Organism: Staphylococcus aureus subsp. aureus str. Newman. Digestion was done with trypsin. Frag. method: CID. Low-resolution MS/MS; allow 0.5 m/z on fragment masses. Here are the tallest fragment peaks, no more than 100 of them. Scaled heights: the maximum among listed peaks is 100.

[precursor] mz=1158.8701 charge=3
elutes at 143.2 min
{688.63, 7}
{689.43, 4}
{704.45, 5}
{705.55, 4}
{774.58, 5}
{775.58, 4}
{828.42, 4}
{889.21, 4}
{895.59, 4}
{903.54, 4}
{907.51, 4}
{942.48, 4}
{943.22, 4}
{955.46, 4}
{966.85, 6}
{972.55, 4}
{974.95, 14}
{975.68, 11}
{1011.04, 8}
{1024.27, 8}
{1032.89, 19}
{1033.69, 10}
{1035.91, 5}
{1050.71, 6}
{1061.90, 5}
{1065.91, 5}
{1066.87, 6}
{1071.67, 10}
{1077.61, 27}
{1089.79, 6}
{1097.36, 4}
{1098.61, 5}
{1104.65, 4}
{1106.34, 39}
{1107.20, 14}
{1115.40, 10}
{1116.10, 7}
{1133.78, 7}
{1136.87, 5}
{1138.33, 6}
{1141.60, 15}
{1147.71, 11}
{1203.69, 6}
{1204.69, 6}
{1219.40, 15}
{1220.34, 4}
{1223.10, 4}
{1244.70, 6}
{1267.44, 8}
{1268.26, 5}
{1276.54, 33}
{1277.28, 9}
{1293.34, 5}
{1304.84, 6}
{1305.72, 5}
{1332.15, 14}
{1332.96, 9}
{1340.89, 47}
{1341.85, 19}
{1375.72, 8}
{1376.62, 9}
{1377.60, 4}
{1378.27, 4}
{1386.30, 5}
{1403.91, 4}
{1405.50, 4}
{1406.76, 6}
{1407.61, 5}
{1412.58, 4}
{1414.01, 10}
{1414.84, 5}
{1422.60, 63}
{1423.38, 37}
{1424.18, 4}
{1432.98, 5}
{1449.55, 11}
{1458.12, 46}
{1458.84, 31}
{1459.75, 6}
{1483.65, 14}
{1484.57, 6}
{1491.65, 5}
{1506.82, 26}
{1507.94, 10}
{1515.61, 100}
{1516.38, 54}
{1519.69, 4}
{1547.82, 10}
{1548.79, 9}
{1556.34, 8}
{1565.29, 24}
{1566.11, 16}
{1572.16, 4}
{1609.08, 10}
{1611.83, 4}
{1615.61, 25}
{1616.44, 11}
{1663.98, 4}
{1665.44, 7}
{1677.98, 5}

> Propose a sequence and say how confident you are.
#1 MNTVDAYENLLFDC[Carbamidomethyl]LKGDATNFTHWEELK, probability 0.99

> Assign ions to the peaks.
704.45 y5+, 942.48 y7+, 974.95 y16++, 1032.89 y17++, 1106.34 y18++, 1115.40 y28+++, 1203.69 y9+, 1219.40 y20++, 1276.54 y21++, 1340.89 y22++, 1375.72 y11+, 1386.30 b24++, 1422.60 y23++, 1458.12 y24++, 1515.61 y25++, 1547.82 y13+, 1548.79 y13+ isotope, 1615.61 y27++

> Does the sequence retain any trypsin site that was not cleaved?
Missed cleavages: 1; C-terminal to K16.